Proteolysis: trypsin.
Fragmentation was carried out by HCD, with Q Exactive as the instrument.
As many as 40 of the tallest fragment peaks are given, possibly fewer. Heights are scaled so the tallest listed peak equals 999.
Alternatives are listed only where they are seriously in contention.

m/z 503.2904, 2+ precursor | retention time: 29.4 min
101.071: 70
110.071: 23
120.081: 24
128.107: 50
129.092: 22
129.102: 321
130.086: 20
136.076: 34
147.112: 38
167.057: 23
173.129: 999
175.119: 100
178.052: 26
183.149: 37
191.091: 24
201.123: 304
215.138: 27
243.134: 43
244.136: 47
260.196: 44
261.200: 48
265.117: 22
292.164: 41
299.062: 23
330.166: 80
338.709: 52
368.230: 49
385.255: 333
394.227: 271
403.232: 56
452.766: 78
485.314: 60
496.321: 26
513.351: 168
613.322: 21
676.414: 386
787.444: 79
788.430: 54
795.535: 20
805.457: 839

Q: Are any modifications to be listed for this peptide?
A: None to report.

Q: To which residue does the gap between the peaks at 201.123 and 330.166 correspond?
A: The interval measures 129.043 and matches glutamate (E), residue mass 129.043.

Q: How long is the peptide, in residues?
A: It has 8 residues.

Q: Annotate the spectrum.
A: {"immonium Y": 136.076, "a2": 173.129, "y1": 175.119, "b2": 201.123, "int YK": 292.164, "b3": 330.166, "y5++": 338.709, "y3-NH3": 368.230, "y3": 385.255, "y6-H2O++": 394.227, "y6++": 403.232, "y7++": 452.766, "y4-NH3": 496.321, "y4": 513.351, "y5": 676.414, "y6-H2O": 787.444, "y6-NH3": 788.430, "y6": 805.457}

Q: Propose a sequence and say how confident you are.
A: TVEYKPIR
How sure: firm